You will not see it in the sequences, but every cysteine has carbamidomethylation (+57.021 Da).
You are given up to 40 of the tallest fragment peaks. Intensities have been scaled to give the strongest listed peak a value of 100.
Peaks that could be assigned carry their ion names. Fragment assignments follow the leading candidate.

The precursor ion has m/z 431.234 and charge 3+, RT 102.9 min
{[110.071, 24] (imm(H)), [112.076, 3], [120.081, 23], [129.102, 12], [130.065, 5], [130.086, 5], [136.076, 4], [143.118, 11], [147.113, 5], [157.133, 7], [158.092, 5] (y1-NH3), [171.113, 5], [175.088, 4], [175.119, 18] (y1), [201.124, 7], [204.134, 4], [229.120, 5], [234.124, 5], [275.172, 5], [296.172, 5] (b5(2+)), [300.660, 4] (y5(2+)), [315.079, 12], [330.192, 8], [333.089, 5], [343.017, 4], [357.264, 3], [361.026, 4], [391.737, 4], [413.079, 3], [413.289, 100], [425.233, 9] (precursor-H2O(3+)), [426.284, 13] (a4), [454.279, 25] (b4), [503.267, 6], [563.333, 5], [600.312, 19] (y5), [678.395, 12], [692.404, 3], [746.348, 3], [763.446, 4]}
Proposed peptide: RSPLHTPEQAR
ID confidence: secure, 99%
Mods: none | Theoretical neutral mass: 1290.6793 Da | Matched intensity: 30% | Bonds covered: 4 of 10 | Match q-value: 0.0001 | Protein: Conserved protein (Rv1769, O06802) | Position in protein: 177-187 | Observed mass: 1290.680 Da

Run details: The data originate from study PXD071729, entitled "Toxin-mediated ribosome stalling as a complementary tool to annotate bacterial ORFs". Sample origin: Mycobacterium tuberculosis H37Rv. The study uses induction of the ribosome-stalling toxin VapC4 in Mycobacterium tuberculosis to find newly synthesized proteins and help annotate open reading frames. A vapC4 expression plasmid was induced (or not) with anhydrotetracycline in a parental strain and a vapBC4 deletion strain, and nascent proteins were labelled and enriched. Cultures induced with anhydrotetracycline 36 h, labelled with azidohomoalanine 12 h; newly synthesized proteins captured on alkyne click-chemistry resin, on-column trypsin digestion; label-free LC-MS/MS on Orbitrap Eclipse. The digesting enzyme was trypsin. Mass spectrometer used: Orbitrap Eclipse.